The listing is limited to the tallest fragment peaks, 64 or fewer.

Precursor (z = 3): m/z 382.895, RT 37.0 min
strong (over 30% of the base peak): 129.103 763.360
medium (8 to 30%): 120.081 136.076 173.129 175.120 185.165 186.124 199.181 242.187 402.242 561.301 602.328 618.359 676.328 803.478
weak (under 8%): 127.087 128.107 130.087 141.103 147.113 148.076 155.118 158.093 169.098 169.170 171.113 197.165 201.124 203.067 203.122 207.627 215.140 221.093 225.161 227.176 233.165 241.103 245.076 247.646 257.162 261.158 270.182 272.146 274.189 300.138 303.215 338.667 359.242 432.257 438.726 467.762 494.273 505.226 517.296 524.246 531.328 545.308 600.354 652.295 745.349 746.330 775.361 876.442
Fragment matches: y1 at 175.120; y2 at 274.189; y5 at 531.328; y6 at 618.359; y7 at 803.478; y7^2+ at 402.242; y8^2+ at 467.762; y9^2+ at 517.296; y1-NH3 at 158.093; y2-NH3 at 257.162; y6-H2O at 600.354; a2 at 185.165
Candidate: IVMK[Carbamidomethyl]SGTVVR 0.90
Formula: C49H91N15O14S
Matched intensity: 18%
Bond coverage: 7 of 9
From protein: Protein sleepless (A0A8R1WQX7)
Neutral mass: 1145.663 Da
Residues whose order the peaks leave open: G6-V8

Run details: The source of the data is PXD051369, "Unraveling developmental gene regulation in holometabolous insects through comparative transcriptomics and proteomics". The specimen is from Bombyx mori. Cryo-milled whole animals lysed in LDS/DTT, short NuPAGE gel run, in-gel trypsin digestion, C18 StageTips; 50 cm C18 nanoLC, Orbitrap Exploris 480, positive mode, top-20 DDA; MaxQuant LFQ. Protease: trypsin. Fragmentation by HCD; spectra measured on Orbitrap Exploris 480.